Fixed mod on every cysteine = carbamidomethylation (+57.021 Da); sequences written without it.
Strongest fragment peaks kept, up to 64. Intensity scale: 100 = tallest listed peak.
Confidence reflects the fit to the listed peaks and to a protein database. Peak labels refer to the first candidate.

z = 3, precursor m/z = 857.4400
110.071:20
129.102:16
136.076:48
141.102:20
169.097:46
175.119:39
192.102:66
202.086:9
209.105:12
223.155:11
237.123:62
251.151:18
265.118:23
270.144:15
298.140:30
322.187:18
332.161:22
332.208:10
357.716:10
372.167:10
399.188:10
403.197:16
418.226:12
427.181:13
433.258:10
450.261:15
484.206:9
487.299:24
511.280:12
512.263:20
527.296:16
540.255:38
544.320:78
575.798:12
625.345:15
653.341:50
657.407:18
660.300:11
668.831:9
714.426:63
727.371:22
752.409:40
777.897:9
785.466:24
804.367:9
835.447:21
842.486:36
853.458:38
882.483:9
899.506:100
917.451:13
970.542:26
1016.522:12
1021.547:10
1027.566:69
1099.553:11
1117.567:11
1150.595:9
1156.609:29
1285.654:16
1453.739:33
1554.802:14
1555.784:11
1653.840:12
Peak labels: [(175.119, "y1+"), (487.299, "y4+"), (544.320, "y5+"), (657.407, "y6+"), (714.426, "y7+"), (357.716, "y7++"), (785.466, "y8+"), (842.486, "y9+"), (899.506, "y10+"), (450.261, "y10++"), (970.542, "y11+"), (1027.566, "y12+"), (1156.609, "y13+"), (1453.739, "y16+"), (727.371, "y16++"), (777.897, "y17++"), (265.118, "b2+"), (804.367, "b7+"), (917.451, "b8+"), (1016.522, "b9+"), (1117.567, "b10+"), (1285.654, "b12+"), (527.296, "y5-NH3+"), (882.483, "y10-NH3+"), (1099.553, "b10-H2O+"), (237.123, "a2+"), (141.102, "int(PA-CO)"), (169.097, "int(PA)"), (209.105, "int(AH)"), (223.155, "int(HL-CO)"), (251.151, "int(HL)"), (270.144, "int(TPA)"), (298.140, "int(PAE)"), (322.187, "int(AHL)"), (332.161, "int(PAY)"), (372.167, "int(YAH)"), (399.188, "int(TPAE)"), (403.197, "int(PAYA)"), (427.181, "int(PAEE)"), (484.206, "int(PAEEG)"), (540.255, "int(PAYAH)"), (653.341, "int(PAYAHL)"), (110.071, "imm(H)"), (136.076, "imm(Y)")]
Candidate: YTPAYAHLVTPAEEGAGGAGLGPSKR, probability 99%
Precursor error: +2.2 ppm; Explained intensity: 77%; Observed mass: 2569.298 Da; Stretches of unproven order: Y1-T2, P3-H7, P11-A12, P23-K25

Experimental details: The sample: run type: standard. Ion dissociation was performed by HCD. Source: synthetic peptides.